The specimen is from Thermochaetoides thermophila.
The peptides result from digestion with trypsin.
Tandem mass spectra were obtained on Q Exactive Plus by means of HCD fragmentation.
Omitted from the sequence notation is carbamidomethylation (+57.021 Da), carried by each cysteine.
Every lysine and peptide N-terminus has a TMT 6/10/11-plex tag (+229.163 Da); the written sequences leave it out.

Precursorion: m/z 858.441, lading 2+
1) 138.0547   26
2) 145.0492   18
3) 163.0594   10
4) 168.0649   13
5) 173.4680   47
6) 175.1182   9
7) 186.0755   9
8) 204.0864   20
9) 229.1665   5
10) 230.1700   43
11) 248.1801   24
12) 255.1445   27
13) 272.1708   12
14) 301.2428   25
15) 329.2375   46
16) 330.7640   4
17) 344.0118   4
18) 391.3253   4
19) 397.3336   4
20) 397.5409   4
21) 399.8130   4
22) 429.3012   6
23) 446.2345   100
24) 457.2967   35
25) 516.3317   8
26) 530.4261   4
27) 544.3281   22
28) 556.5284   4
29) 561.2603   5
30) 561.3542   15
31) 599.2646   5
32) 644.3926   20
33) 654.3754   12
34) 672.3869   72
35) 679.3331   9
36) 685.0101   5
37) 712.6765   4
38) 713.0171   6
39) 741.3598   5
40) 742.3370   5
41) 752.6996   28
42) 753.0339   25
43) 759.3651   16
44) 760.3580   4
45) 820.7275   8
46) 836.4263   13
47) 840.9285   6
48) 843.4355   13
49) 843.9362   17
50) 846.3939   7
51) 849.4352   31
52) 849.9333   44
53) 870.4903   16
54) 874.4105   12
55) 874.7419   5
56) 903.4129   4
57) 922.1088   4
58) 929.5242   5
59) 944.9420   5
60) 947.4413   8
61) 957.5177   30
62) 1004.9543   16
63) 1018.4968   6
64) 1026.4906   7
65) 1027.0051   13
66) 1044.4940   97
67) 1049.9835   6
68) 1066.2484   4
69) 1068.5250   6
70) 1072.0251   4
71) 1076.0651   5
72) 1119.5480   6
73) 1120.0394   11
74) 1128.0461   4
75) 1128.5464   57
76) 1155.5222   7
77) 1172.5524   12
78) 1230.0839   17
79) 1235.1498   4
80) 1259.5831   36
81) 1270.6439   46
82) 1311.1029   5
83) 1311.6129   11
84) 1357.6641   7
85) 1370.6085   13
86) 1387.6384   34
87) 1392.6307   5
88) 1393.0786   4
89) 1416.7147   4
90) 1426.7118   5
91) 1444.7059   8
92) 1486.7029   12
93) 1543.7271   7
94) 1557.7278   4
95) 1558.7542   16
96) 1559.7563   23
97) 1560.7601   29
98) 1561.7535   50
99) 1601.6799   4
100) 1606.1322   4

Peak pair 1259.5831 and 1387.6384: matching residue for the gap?
The gap comes to 128.0553. The residue that fits is glutamine (Q), residue mass 128.0586.

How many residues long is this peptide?
Residues: 14.

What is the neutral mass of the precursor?
1714.867 Da; that is (m/z − 1.00728) times 2.

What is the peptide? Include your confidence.
VQSQPTSPTDSSPR (99%)

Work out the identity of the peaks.
175.1182 y1
230.1700 whole tag
255.1445 y2-NH3
272.1708 y2
301.2428 a1
329.2375 b1
429.3012 a2
446.2345 y4
457.2967 b2
516.3317 a3
544.3281 b3
561.2603 y5
599.2646 internal PTSPTD
644.3926 a4
654.3754 b4-H2O
672.3869 b4
742.3370 y7-NH3
759.3651 y7
846.3939 y8
849.4352 prec-H2O^2
849.9333 prec-NH3^2
870.4903 b6
929.5242 a7
947.4413 y9
957.5177 b7
1026.4906 y10-H2O
1044.4940 y10
1155.5222 y11-NH3
1172.5524 y11
1259.5831 y12
1270.6439 b10
1357.6641 b11
1370.6085 y13-NH3
1387.6384 y13
1416.7147 a12
1444.7059 b12

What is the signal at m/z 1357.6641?
The ion b11 accounts for m/z 1357.6641: the first 11 residues (VQSQPTSPTDS), charge 1+.

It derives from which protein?
Putative universal stress protein (CTHT_0042380, G0SAI2, Chaetomium thermophilum), residues 110 to 123.